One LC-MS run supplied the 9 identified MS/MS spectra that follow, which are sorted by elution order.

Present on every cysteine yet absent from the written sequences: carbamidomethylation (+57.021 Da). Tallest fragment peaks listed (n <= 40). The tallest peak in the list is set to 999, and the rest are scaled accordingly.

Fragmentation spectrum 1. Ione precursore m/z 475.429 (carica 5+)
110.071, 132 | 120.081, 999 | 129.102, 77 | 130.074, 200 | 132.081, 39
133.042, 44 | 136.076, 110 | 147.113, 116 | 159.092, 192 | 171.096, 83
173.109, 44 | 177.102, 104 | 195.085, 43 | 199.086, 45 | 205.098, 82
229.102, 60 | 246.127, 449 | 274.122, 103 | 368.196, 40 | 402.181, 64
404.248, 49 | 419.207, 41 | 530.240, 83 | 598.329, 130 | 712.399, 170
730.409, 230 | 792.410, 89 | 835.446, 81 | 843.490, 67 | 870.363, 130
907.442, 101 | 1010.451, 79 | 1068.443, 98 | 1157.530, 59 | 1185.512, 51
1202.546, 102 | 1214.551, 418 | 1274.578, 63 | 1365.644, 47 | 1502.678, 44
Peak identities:
* 110.071 = imm(H)
* 129.102 = y1-H2O
* 133.042 = a1
* 147.113 = y1
* 159.092 = imm(W)
* 246.127 = a2
* 274.122 = b2
* 368.196 = y7++
* 402.181 = b3
* 404.248 = y4
* 530.240 = b4
* 598.329 = y6
* 792.410 = y8
* 907.442 = y9
* 1365.644 = y13
* 1502.678 = y14
Candidates:
  CIQQVEIHGTNWDGHGHGSIK (0.99)
Mods: only the fixed ones

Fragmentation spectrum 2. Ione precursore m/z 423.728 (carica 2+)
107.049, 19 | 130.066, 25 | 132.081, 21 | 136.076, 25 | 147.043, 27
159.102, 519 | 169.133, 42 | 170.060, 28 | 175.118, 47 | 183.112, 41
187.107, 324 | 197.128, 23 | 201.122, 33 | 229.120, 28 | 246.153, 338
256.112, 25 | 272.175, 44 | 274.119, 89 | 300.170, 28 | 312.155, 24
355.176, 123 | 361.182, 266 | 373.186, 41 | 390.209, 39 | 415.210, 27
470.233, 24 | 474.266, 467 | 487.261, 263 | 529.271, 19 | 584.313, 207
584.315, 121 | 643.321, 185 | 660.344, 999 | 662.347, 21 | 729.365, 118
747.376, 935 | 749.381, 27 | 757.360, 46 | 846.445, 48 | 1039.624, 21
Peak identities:
* 175.118 = y1
* 187.107 = b2
* 229.120 = y4-NH3++
* 246.153 = y2
* 272.175 = internal WL-CO
* 274.119 = internal SW
* 300.170 = internal WL
* 355.176 = b3-H2O
* 361.182 = y3
* 373.186 = b3
* 415.210 = p-NH3++
* 474.266 = y4
* 643.321 = y5-NH3
* 660.344 = y5
* 729.365 = y6-H2O
* 747.376 = y6
* 846.445 = p
Candidates:
  VSWLDAR (0.99)
Mods: none

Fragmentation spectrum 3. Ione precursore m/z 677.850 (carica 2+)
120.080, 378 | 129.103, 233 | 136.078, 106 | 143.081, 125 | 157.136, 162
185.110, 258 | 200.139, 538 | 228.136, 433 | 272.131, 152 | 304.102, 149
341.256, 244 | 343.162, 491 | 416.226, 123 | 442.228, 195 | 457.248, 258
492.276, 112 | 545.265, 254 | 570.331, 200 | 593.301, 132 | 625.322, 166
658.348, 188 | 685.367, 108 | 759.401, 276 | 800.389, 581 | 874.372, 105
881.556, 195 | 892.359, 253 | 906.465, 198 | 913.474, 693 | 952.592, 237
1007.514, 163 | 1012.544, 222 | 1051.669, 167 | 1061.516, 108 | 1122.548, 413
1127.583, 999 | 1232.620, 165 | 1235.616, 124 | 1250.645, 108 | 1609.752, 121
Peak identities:
* 200.139 = a2
* 228.136 = b2
* 343.162 = b3
* 442.228 = b4
* 457.248 = y4
* 570.331 = y5
* 685.367 = y6
* 800.389 = y7
* 913.474 = y8
* 1012.544 = y9
* 1127.583 = y10
Candidates:
  NLDVLDDIPNAR (0.99)
Mods: none

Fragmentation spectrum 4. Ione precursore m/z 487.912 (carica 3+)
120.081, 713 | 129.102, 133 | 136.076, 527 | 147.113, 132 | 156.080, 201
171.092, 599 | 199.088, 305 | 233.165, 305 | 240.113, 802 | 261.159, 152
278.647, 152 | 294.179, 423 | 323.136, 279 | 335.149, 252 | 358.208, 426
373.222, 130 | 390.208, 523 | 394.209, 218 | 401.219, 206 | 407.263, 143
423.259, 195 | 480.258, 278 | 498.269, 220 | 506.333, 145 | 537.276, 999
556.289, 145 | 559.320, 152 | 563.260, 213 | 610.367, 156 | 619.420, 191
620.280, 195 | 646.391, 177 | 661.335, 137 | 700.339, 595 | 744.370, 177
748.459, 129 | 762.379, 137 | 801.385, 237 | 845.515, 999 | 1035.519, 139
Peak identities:
* 120.081 = imm(F)
* 136.076 = imm(Y)
* 373.222 = a4
* 390.208 = y3
* 401.219 = b4
* 480.258 = b5-H2O
* 498.269 = b5
* 537.276 = y4
* 661.335 = b6
* 700.339 = y5
* 744.370 = b7-H2O
* 762.379 = b7
* 801.385 = y6
Candidates:
  FPGVPYTYFSQR (0.99)
Mods: none

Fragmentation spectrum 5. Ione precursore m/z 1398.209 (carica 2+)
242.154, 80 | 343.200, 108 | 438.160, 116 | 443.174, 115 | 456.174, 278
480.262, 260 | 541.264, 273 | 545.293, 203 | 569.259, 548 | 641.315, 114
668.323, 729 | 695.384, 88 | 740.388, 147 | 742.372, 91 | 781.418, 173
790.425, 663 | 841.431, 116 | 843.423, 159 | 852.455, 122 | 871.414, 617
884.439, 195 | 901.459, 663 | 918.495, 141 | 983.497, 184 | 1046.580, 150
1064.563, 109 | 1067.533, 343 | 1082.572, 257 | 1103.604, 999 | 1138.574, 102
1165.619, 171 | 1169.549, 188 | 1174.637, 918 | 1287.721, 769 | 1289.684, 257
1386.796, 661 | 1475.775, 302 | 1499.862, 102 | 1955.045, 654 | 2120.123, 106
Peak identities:
* 242.154 = b2
* 343.200 = b3
* 545.293 = y5
* 871.414 = y8
* 884.439 = b8
* 983.497 = b9
* 1064.563 = b10-H2O
* 1067.533 = y10
* 1082.572 = b10
* 1138.574 = y11
Candidates:
  IQTPTDEVVVPYDSLAPVPNDPAETK (0.90)
Mods: none

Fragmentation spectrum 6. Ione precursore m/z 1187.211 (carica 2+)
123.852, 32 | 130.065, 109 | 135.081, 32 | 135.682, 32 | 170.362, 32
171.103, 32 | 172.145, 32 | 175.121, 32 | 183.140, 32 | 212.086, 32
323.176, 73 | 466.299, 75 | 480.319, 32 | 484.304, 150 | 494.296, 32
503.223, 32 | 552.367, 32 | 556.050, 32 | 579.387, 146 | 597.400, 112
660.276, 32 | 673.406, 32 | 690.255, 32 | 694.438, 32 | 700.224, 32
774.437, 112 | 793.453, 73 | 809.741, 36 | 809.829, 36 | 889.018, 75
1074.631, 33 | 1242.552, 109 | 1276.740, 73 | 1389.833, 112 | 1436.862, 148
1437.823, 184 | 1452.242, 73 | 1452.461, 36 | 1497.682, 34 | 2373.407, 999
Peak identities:
* 175.121 = y1
* 466.299 = b5-H2O
* 484.304 = b5
* 579.387 = b6-H2O
* 597.400 = b6
* 694.438 = b7
* 774.437 = y7
* 889.018 = y16++
* 1276.740 = b12
* 1389.833 = b13
* 1436.862 = y13
* 2373.407 = p
Candidates:
  LITVGLPDKPLELPISSLVNVR (0.90)
Mods: none

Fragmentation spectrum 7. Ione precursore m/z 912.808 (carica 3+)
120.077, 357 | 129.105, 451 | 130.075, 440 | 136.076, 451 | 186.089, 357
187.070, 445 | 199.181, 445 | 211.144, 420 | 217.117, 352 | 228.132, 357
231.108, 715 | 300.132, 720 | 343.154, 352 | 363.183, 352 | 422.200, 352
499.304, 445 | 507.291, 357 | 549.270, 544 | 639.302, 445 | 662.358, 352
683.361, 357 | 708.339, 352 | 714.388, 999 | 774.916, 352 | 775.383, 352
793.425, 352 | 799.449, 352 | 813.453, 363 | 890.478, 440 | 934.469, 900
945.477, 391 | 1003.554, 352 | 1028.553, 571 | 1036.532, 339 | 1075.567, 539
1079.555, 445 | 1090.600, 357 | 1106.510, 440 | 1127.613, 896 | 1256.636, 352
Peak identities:
* 129.105 = y1-H2O
* 136.076 = imm(Y)
* 217.117 = y2-NH3
* 363.183 = y3
* 549.270 = y4
* 662.358 = y5
* 890.478 = y7
* 1003.554 = y8
* 1028.553 = b9
* 1127.613 = b10
Candidates:
  VVYLRPEGNVYSLNELVEIWESK (0.90)
Mods: none

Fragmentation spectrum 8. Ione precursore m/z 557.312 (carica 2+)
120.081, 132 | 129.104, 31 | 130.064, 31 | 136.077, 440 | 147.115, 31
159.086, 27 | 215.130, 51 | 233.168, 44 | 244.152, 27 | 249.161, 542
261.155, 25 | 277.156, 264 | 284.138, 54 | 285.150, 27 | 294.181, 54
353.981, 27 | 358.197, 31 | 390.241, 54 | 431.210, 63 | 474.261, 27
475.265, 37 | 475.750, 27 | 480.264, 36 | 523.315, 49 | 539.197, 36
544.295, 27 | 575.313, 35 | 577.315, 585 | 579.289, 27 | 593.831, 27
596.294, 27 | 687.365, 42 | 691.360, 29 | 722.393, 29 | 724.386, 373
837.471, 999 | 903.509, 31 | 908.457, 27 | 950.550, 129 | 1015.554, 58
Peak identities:
* 120.081 = imm(F)
* 129.104 = y1-H2O
* 136.077 = imm(Y)
* 147.115 = y1
* 249.161 = a2
* 277.156 = b2
* 284.138 = internal PW
* 294.181 = y2
* 390.241 = b3
* 431.210 = internal FPW
* 480.264 = y3
* 544.295 = internal IFPW
* 577.315 = y4
* 724.386 = y5
* 837.471 = y6
* 950.550 = y7
Candidates:
  YLIFPWFK (0.99)
Mods: none

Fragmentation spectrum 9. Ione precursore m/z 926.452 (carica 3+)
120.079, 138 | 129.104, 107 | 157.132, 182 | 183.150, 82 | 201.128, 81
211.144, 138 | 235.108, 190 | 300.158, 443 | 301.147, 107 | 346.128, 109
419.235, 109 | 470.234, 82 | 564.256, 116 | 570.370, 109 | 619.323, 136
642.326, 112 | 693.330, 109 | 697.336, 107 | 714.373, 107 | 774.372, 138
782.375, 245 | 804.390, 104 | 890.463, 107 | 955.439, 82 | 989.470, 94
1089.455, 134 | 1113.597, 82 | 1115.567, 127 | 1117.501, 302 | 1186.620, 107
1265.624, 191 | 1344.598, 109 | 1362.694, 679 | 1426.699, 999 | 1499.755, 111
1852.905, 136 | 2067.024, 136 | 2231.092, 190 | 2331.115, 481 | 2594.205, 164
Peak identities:
* 120.079 = imm(F)
* 157.132 = a2
* 183.150 = internal PL-CO
* 211.144 = internal PL
* 300.158 = b3
* 619.323 = y5
* 693.330 = b6-H2O
* 782.375 = y6
* 989.470 = b17-H2O++
* 1117.501 = y9
* 1426.699 = y12
* 1499.755 = y13-CH4SO
* 2067.024 = y17
* 2331.115 = y19
Candidates:
  ALDFTYGWFLHPLVYGDYPSIM(ox)R (0.90)
Mods: oxidation on M22

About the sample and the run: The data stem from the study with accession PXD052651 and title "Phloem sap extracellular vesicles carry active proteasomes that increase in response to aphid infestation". Material from Cucumis melo var. momordica was analysed. Phloem sap EVs purified, processed by automated SP3 on carboxylate magnetic beads, trypsin digested; nanoLC C18 60 min gradient on TripleTOF 6600plus, data-dependent acquisition. Recorded for this sample: material: phloem sap extracellular vesicles. The proteins underwent trypsin digestion. Which instrument? TripleTOF 5600.